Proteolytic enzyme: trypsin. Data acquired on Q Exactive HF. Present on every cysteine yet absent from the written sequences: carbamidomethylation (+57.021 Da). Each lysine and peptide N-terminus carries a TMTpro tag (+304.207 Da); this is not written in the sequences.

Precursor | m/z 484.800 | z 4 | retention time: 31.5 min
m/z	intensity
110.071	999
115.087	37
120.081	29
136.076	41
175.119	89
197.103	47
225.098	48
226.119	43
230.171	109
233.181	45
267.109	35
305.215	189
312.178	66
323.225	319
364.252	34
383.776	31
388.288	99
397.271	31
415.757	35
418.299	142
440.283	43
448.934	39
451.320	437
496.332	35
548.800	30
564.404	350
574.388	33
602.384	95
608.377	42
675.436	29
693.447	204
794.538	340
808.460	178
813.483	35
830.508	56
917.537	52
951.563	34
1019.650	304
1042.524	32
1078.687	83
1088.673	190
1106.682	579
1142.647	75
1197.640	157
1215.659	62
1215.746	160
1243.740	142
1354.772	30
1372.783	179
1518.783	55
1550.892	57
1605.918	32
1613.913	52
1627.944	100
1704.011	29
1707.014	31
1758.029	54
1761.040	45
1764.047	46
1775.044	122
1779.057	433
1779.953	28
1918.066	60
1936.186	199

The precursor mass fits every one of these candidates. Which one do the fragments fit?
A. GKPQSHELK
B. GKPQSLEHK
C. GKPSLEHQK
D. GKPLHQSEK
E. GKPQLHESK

A fits best.

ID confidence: 0.99
Marked peaks: {"451.320": "y1 +K", "564.404": "y2 +L", "693.447": "y3 +E", "830.508": "y4 +H", "415.757": "y4 2+", "917.537": "y5 +S", "1142.647": "y7 +PQ", "794.538": "b2 +GK", "1019.650": "b4 +PQ", "1106.682": "b5 +S", "1243.740": "b6 +H", "1372.783": "b7 +E", "675.436": "y3-H2O", "813.483": "y4-NH3", "1088.673": "b5-H2O", "1354.772": "b7-H2O", "1078.687": "a5", "1215.746": "a6", "1936.186": "precursor", "197.103": "SH-CO internal", "225.098": "SH internal", "226.119": "PQ internal", "267.109": "HE internal", "110.071": "imm. H", "305.215": "whole tag"}